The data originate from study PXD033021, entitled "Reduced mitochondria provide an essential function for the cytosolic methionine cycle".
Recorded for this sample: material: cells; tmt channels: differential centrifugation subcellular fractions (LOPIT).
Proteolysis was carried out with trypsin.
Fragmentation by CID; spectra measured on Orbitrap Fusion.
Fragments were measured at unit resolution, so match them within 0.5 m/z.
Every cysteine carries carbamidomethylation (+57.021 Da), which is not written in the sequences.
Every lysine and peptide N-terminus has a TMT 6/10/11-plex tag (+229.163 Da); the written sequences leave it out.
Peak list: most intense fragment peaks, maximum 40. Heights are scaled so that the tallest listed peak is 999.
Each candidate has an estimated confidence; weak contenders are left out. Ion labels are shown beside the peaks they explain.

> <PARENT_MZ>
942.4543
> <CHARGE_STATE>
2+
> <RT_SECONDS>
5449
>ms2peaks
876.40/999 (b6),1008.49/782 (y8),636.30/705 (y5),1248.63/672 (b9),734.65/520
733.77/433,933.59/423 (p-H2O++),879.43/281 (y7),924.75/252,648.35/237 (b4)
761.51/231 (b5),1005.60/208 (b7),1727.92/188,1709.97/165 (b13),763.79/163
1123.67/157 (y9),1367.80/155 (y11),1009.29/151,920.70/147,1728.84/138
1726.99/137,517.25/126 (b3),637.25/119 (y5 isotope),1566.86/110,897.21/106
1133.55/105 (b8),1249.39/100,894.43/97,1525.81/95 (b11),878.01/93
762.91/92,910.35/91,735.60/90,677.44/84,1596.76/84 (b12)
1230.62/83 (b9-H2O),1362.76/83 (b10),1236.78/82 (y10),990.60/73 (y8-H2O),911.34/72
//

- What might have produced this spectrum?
  GTEMLDEQDNYAIR
Match confidence: secure, 99%
Could also be: -